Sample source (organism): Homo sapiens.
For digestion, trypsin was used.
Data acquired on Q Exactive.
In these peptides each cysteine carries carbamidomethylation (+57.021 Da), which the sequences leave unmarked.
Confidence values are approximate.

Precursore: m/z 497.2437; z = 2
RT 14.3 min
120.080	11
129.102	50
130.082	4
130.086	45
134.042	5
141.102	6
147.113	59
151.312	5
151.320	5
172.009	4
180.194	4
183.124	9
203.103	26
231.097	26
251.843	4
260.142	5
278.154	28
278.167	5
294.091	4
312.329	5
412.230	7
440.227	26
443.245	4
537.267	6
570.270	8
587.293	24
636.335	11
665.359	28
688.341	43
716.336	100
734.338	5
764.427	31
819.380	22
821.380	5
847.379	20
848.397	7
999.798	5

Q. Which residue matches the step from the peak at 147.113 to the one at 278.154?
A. The match is methionine (M): gap 131.041, residue mass 131.040.

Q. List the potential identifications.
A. [+26.0157]-RQEFEMK
Confidence: probable, 85%

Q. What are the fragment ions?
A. 716.336 [b5]; 147.113 [y1]; 129.102 [y1-H2O]; 130.086 [y1-NH3]; 688.341 [a5]; 278.154 [y2]; 440.227 [b3]; 587.293 [b4]; 819.380 [a6]; 847.379 [b6]; 120.080 [immonium F]; 183.124 [b1]; 570.270 [b4-NH3]; 412.230 [a3]; 260.142 [y2-H2O]

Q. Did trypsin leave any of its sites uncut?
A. 1 missed, following R1.